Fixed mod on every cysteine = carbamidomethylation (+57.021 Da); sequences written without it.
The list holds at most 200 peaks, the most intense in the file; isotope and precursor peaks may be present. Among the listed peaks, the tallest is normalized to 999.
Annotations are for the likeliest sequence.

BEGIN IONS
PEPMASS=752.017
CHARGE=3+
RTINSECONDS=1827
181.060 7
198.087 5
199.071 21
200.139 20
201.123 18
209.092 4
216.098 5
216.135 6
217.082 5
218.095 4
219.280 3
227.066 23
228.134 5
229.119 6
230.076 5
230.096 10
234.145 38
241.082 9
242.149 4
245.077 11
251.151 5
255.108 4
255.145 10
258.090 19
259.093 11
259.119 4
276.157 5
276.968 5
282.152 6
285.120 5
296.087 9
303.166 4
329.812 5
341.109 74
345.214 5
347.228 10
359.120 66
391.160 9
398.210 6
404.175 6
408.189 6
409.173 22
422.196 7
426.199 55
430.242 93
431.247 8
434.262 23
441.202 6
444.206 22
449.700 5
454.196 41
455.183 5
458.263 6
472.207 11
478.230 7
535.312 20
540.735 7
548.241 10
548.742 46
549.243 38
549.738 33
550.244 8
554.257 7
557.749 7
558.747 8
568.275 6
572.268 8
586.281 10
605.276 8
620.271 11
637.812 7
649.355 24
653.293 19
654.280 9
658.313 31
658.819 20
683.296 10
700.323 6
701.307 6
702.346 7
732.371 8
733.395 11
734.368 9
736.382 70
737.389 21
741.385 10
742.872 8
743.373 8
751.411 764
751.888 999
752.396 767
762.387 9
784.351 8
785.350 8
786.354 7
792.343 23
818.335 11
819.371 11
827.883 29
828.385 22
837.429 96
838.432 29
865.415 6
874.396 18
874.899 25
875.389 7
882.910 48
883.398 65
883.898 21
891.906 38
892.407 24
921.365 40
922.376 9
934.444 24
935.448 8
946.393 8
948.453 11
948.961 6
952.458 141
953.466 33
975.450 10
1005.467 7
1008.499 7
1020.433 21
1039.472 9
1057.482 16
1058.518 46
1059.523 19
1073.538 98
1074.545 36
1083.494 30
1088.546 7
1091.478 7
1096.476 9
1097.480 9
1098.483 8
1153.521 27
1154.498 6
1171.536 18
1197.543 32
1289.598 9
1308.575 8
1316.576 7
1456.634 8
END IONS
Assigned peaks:
m/z 952.458: y_9
m/z 837.429: y_8
m/z 341.109: b_3-H2O
m/z 736.382: y_7
m/z 359.120: b_3
m/z 883.398: y_16-NH3++
m/z 882.910: y_16-H2O++
m/z 454.196: b_4-H2O
m/z 891.906: y_16++
m/z 234.145: y_2
m/z 953.466: y_9 M+1
m/z 1197.543: y_11
m/z 1083.494: y_10
m/z 827.883: y_15++
m/z 838.432: y_8 M+1
m/z 1153.521: b_10-H2O
m/z 934.444: y_9-H2O
m/z 649.355: y_6
m/z 892.407: y_16++ M+1
m/z 434.262: y_4
m/z 227.066: b_2-H2O
m/z 444.206: a_4
m/z 828.385: y_15++ M+1
m/z 883.898: y_16-NH3++ M+1
m/z 737.389: y_7 M+1
m/z 535.312: y_5
m/z 200.139: internal AK
m/z 653.293: b_6-H2O
m/z 201.123: internal SI
m/z 1171.536: b_10
m/z 1057.482: b_9
m/z 259.093: internal EE
m/z 948.453: y_17++
m/z 819.371: y_15-NH3++
m/z 245.077: b_2
m/z 472.207: b_4
m/z 347.228: y_3
m/z 1039.472: b_9-H2O
m/z 654.280: b_6-NH3
m/z 241.082: internal EE-H2O
m/z 935.448: y_9-H2O M+1
m/z 1308.575: y_12-H2O
m/z 1005.467: y_18++
m/z 948.961: y_17++ M+1
m/z 1154.498: b_10-NH3
m/z 216.135: y_2-H2O
m/z 404.175: internal TSNT
m/z 217.082: a_2
m/z 455.183: b_4-NH3
m/z 228.134: internal NI
m/z 230.076: internal DN
m/z 198.087: internal NT-H2O
m/z 216.098: internal NT
m/z 242.149: internal IQ
First choice: EDNIQAKEENMDTSNTSISK, probability 90%
Molecular formula: C89H148N26O40S; Calculated mass: 2253.0067 Da; Intensity explained: 27%; Neutral mass: 2253.029 Da

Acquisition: Source species: Homo sapiens. Cleavage enzyme: trypsin. Ion dissociation was performed by HCD.